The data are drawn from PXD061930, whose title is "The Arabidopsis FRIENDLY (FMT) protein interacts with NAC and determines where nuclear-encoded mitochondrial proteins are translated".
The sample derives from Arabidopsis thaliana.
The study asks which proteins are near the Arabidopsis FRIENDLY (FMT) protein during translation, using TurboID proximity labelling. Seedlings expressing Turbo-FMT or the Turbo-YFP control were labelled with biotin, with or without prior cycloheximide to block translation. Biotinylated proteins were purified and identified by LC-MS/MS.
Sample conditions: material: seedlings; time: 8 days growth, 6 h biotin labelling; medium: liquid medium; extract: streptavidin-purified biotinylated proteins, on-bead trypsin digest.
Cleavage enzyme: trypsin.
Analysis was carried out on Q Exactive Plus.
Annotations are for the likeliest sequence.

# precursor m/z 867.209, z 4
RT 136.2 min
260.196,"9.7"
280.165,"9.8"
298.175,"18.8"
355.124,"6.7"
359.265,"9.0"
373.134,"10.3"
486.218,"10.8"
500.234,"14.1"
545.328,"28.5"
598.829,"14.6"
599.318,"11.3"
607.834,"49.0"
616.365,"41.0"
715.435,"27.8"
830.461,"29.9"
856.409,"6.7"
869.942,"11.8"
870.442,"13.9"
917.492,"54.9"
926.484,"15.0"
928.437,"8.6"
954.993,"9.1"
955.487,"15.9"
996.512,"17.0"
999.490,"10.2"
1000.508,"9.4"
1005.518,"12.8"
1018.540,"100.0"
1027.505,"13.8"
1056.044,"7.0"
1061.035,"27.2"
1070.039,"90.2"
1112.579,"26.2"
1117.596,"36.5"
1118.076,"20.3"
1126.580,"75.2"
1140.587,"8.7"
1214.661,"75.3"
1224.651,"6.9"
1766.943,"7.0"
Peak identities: 260.196 y2 +LK; 359.265 y3 +V; 545.328 y5 +GE; 616.365 y6 +A; 715.435 y7 +V; 830.461 y8 +D; 917.492 y9 +S; 1018.540 y10 +T; 1214.661 y12 +PV; 607.834 y12 2+; 373.134 b4; 486.218 b5 +I; 928.437 b9; 1027.505 b10 +V; 1140.587 b11 +I; 869.942 b16 2+; 926.484 b17 2+ +L; 954.993 b18 2+ +G; 1005.518 b19 2+ +T; 1070.039 b20 2+ +E; 1126.580 b21 2+ +L; 1224.651 b23 2+ +PV; 598.829 y12-H2O 2+; 355.124 b4-H2O; 996.512 b19-H2O 2+; 1061.035 b20-H2O 2+; 1118.076 b21-NH3 2+; 280.165 int. PVT-H2O; 298.175 int. PVT; 500.234 int. PVTSD; 870.442 b16 2+ isotope; 955.487 b18 2+ isotope
First choice: EGDAIKEGQVIGYLHQLGTELPVTSDVAGEVLK
Estimated probability: 0.99
Modifications: none; Molecular formula: C153H249N39O52; Calculated monoisotopic mass: 3464.8039 Da; Explained intensity: 88%; Bond coverage: 19 of 32; Residues whose order the peaks leave open: E1-A4, K6-Q9, G12-Q16, P22-V23, G29-E30, L32-K33